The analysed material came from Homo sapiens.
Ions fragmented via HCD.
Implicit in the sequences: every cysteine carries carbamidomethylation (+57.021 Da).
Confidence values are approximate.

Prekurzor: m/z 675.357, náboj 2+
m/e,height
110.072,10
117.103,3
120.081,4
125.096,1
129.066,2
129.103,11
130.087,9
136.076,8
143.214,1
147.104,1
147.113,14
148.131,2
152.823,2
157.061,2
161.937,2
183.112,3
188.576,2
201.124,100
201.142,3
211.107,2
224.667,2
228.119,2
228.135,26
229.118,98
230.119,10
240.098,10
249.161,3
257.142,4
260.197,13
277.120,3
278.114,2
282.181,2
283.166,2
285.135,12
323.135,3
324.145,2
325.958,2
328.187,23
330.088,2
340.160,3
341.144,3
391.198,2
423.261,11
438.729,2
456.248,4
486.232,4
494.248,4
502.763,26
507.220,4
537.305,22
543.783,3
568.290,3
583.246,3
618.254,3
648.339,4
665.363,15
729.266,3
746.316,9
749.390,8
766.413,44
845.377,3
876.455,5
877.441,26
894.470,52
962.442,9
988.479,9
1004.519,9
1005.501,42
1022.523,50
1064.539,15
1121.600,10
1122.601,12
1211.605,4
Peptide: DLVQQTQNYLK, probability 0.99
Molecular formula: C59H96N16O20
Theoretical neutral mass: 1348.6987 Da
From protein: Phosphatidylinositol-3,5-bisphosphate 3-phosphatase MTMR14 (MTMR14, Q8NCE2)
Organism: Homo sapiens
Residues whose order the peaks leave open: D1-L2
Ions assigned: 201.124: a2 | 229.118: b2 | 894.470: y7 | 1022.523: y8 | 766.413: y6 | 1005.501: y8-17 | 877.441: y7-17 | 228.135: internal VQ | 502.763: y8-18^2 | 328.187: b3 | 537.305: y4 | 665.363: y5 | 147.113: y1 | 260.197: y2 | 1122.601: y9 isotope | 129.103: y1-18 | 423.261: y3 | 230.119: b2 isotope | 1121.600: y9 | 1004.519: y8-18 | 130.087: y1-17 | 749.390: y6-17 | 136.076: imm Y | 876.455: y7-18 | 486.232: internal QQTQ | 648.339: y5-17 | 507.220: internal TQNY | 456.248: b4 | 211.107: b2-18 | 278.114: internal NY | 438.729: y7-18^2 | 391.198: internal NYL